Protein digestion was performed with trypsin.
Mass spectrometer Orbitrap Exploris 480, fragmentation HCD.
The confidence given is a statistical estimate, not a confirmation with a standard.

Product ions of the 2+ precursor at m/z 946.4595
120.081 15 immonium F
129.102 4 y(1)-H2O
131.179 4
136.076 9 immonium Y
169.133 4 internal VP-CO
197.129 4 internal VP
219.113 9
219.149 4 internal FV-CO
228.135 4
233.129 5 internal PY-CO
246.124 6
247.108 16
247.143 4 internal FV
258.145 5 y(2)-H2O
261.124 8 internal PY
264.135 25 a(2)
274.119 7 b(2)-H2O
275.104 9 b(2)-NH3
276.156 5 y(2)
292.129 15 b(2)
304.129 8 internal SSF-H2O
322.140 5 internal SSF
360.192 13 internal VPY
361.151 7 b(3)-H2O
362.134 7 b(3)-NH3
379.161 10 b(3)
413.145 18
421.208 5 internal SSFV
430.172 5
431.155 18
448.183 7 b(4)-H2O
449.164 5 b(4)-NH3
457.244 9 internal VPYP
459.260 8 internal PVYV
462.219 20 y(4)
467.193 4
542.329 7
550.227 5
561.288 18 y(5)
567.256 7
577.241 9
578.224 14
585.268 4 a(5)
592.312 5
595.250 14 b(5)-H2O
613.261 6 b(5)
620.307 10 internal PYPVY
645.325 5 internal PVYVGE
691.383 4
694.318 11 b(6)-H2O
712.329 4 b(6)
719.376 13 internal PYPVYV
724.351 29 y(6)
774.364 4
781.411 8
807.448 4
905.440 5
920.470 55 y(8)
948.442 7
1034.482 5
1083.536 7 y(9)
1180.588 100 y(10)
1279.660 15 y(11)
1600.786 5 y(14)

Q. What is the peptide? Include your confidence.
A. QYSSFVPYPVYVGEEK 99%